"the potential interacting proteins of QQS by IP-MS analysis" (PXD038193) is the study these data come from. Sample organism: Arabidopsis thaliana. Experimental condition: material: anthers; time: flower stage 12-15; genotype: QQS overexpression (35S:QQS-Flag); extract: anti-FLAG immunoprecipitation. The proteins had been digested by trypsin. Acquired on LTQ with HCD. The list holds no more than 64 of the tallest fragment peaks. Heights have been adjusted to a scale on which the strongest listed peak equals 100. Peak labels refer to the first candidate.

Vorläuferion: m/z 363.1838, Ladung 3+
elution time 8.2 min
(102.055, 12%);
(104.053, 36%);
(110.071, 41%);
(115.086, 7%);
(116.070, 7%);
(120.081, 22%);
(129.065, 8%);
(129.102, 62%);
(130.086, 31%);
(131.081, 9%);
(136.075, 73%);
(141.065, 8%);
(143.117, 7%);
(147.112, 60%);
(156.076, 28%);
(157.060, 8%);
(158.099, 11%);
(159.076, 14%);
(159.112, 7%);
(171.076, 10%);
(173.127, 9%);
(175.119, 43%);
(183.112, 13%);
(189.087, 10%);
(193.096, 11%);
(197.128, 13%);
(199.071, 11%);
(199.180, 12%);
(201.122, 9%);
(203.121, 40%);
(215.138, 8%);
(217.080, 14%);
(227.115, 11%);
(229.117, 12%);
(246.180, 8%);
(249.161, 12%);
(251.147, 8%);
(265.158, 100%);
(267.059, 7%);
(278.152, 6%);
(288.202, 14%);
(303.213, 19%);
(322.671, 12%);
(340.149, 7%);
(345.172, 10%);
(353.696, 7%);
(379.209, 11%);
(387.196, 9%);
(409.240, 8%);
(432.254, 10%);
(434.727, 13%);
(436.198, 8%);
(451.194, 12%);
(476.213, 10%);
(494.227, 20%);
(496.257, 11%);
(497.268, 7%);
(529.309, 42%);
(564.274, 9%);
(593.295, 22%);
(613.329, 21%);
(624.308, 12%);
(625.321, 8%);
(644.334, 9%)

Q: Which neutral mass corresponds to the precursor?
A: 1086.530 Da = 3 × (m/z − 1.00728).

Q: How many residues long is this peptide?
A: A total of 9 residues.

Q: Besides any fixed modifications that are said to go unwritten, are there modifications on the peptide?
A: No, none to report.

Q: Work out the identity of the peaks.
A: 175.119 [y1 +R], 303.213 [y2 +K], 432.254 [y3 +E], 529.309 [y4 +P], 265.158 [y4++], 644.334 [y5 +D], 322.671 [y5++], 379.209 [y6++ +L], 434.727 [y7-H2O++], 102.055 [immonium E]

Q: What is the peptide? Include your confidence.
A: NSELDPEKR - near certain

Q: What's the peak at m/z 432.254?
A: The peak at m/z 432.254 is the ion y3, which here means the last 3 residues (EKR), charge 1+.